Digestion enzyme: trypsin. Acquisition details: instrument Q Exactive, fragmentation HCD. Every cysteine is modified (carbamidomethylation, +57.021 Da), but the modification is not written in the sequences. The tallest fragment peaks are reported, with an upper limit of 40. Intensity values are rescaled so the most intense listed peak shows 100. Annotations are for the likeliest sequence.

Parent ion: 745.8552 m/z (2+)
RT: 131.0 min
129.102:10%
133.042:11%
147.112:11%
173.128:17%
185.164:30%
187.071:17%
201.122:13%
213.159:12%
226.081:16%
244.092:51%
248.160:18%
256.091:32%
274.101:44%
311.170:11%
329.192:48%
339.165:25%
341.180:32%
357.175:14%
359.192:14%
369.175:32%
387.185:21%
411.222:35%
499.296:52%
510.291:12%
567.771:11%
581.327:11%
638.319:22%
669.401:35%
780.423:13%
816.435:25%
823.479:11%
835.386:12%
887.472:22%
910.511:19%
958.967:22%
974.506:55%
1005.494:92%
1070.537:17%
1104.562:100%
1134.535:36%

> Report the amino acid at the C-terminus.
Arginine (R).

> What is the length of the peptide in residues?
Length: 14 residues.

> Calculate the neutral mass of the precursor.
1489.696 Da = 2 × (m/z − 1.00728).

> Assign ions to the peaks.
329.192 y3, 499.296 y5, 669.401 y7, 816.435 y8, 887.472 y9, 974.506 y10, 1134.535 y11, 567.771 y11^2, 244.092 b2, 357.175 b3, 823.479 y9-CH4SO, 910.511 y10-CH4SO, 1070.537 y11-CH4SO, 226.081 b2-H2O, 339.165 b3-H2O, 133.042 imm(C(cam))

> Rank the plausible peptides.
ENLCSAM(ox)GIGIGPR
Estimated probability: 99%